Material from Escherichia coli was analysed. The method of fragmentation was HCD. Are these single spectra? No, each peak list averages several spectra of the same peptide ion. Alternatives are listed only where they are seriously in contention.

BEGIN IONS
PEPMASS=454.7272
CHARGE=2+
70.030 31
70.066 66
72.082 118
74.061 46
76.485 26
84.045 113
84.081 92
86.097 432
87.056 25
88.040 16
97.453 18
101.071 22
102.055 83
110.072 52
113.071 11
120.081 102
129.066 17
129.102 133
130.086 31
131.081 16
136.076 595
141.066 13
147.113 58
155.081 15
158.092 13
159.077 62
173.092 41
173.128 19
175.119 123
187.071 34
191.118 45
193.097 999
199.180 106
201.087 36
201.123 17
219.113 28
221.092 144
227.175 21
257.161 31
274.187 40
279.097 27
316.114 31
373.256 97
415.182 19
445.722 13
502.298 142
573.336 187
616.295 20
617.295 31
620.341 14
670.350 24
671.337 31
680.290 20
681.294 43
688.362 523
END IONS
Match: GYN[+0.9840]AEVVR - near certain
Formula: C39H61N11O14; Theoretical neutral mass: 907.4399 Da; Explained intensity: 69%; Cleavages seen: 6 of 7
Peak identities:
72.082  imm V
84.045  imm E-H2O
102.055  imm E
136.076  imm Y
158.092  y1-NH3+
159.077  int(N[+0.9840]A-CO)
173.092  int(AE-CO)
175.119  y1+
187.071  int(N[+0.9840]A)
193.097  a2+
201.087  int(AE)
221.092  b2+
257.161  y2-NH3+
274.187  y2+
279.097  int(YN[+0.9840])
316.114  int(N[+0.9840]AE)
373.256  y3+
415.182  int(N[+0.9840]AEV)
445.722  precursor-H2O++
502.298  y4+
573.336  y5+
670.350  y6-H2O+
671.337  y6-NH3+
688.362  y6+